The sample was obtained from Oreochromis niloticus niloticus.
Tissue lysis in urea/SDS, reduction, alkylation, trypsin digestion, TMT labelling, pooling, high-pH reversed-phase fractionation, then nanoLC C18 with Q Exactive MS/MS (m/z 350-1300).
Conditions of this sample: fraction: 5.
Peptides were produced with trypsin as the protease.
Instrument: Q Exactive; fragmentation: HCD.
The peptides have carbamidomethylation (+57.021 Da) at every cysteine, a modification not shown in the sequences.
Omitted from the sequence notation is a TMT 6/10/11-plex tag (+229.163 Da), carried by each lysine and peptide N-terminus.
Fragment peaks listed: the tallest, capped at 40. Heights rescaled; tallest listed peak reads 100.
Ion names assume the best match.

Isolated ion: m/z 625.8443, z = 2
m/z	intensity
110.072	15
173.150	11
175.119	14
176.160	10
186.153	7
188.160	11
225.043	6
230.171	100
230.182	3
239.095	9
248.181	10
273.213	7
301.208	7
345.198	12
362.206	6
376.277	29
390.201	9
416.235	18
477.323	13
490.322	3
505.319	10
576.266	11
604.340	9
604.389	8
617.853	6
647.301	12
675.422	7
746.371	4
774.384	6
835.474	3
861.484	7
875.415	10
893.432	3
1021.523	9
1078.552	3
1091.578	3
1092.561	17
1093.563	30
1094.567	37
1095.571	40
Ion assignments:
y1 +K: 376.277
y2 +E: 505.319
y3 +V: 604.389
y4 +A: 675.422
y6 +GE: 861.484
b1 +C: 390.201
b3 +GE: 576.266
b4 +A: 647.301
b5 +V: 746.371
b6 +E: 875.415
a1: 362.206
whole tag: 230.171
Rank 1: CGEAVEK
Est. probability: 99%
PTMs: only the fixed ones | Molecular formula: C47[13C]8H93N11[15N]2O17S | Share of listed intensity explained: 39% | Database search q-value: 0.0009 | From protein: Dedicator of cytokinesis 8 (DOCK8, I3KD30) | Position in protein: 1967-1973 | Protein's organism: Oreochromis niloticus | Order not shown by the fragments: G2-E3